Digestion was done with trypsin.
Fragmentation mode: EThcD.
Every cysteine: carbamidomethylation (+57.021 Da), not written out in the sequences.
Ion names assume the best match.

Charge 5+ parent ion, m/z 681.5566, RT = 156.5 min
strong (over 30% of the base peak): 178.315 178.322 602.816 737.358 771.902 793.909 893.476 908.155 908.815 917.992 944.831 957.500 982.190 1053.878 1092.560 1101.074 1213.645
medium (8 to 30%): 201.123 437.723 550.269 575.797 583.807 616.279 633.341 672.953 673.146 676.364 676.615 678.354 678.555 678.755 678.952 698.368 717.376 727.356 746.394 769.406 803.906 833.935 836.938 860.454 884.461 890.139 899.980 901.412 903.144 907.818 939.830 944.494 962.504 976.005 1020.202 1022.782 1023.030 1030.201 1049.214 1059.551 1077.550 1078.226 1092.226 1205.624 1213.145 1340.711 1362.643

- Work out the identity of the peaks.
  y10(2+) at 583.807 | y11(2+) at 633.341 | y16(2+) at 917.992 | y19(2+) at 1059.551 | y26(3+) at 944.494 | z6 at 737.358 | z10(2+) at 575.797 | z13(2+) at 746.394 | z14(2+) at 803.906 | z20(2+) at 1101.074 | z24(3+) at 860.454 | z25(3+) at 893.476 | z28(3+) at 1030.201 | z29(3+) at 1053.878 | b25(3+) at 884.461 | c6 at 727.356 | c11(2+) at 602.816 | c15(2+) at 793.909 | c17(2+) at 899.980 | c18(2+) at 957.500 | c25(3+) at 890.139 | c27(3+) at 982.190 | c28(3+) at 1020.202 | c29(3+) at 1049.214 | c30(3+) at 1092.226 | y9-NH3 at 1092.560 | a2 at 201.123 | y26(3+) iso1 at 944.831

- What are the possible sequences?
  LDAICHVAVAHVPADLVDEIVGLKDYLNSEK, 99%

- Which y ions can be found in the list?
  y10, y11, y16, y19 and y26.

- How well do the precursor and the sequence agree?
  Theoretical m/z = 681.5571, thus error = -0.8 ppm.

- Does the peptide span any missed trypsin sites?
  1 in total, after K24.